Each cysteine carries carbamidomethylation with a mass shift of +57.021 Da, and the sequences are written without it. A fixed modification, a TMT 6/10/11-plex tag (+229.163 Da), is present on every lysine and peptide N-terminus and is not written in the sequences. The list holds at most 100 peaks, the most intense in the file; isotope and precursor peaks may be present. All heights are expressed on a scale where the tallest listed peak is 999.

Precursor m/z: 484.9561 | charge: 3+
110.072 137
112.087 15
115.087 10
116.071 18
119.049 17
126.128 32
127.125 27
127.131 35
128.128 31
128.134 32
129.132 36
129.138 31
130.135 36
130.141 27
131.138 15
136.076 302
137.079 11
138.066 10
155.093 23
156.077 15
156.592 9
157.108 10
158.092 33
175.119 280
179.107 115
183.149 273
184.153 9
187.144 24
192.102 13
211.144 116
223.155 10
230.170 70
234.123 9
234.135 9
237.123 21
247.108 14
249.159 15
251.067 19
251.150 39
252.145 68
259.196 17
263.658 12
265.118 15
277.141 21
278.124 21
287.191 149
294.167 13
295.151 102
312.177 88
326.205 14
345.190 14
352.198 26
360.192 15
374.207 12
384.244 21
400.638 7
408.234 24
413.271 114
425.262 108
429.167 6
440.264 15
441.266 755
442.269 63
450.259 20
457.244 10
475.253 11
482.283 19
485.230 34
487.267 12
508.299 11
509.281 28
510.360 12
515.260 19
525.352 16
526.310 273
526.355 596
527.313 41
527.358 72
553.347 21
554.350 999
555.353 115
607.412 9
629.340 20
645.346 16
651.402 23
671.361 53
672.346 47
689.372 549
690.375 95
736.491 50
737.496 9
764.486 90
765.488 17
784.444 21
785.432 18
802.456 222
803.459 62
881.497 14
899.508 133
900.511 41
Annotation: y1 +R = 175.119, y2 +H = 312.177, y2++ = 156.592, y3 +L = 425.262, y4 +T = 526.310, y4++ = 263.658, y5 +Y = 689.372, y5++ = 345.190, y6 +L = 802.456, y7 +P = 899.508, y7++ = 450.259, b1 +G = 287.191, b2 +P = 384.244, b3 +G = 441.266, b4 +L = 554.350, b5 +P = 651.402, b6 +L = 764.486, y1-H2O = 157.108, y1-NH3 = 158.092, y2-H2O = 294.167, y2-NH3 = 295.151, y3-NH3 = 408.234, y4-H2O = 508.299, y4-NH3 = 509.281, y5-H2O = 671.361, y5-NH3 = 672.346, y6-H2O = 784.444, y6-NH3 = 785.432, y7-H2O = 881.497, a1 = 259.196, a3 = 413.271, a4 = 526.355, a6 = 736.491, internal LP-CO = 183.149, internal LP = 211.144, internal LH-CO = 223.155, internal YT-CO = 237.123, internal YT-H2O = 247.108, internal LH = 251.150, internal YT = 265.118, internal TLH = 352.198, internal PLY = 374.207, internal PLYT = 475.253, internal YTLH = 515.260, imm H = 110.072, imm R-NH3 = 112.087, imm Y = 136.076, whole tag = 230.170, reporter ion = 126.128, reporter ion = 127.125, reporter ion = 127.131, reporter ion = 128.128, reporter ion = 128.134, reporter ion = 129.132, reporter ion = 129.138, reporter ion = 130.135, reporter ion = 130.141, reporter ion = 131.138, imm Y iso1 = 137.079, internal LP-CO iso1 = 184.153, b3 iso1 = 442.269, y4 iso1 = 527.313, a4 iso1 = 527.358, b4 iso1 = 555.353, y5 iso1 = 690.375, a6 iso1 = 737.496, b6 iso1 = 765.488, y6 iso1 = 803.459, y7 iso1 = 900.511
Leading candidate: GPGLPLYTLHR (99%)
Modified residues: only the fixed ones; Precursor mass error: +0.9 ppm; Bonds covered: 10 of 10; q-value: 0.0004; Species: Rattus norvegicus

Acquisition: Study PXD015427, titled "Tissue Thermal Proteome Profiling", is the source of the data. Source organism: Rattus norvegicus. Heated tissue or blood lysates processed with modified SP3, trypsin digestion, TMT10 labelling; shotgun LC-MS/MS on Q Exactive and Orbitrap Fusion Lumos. For digestion, trypsin was used. Dissociation method: HCD.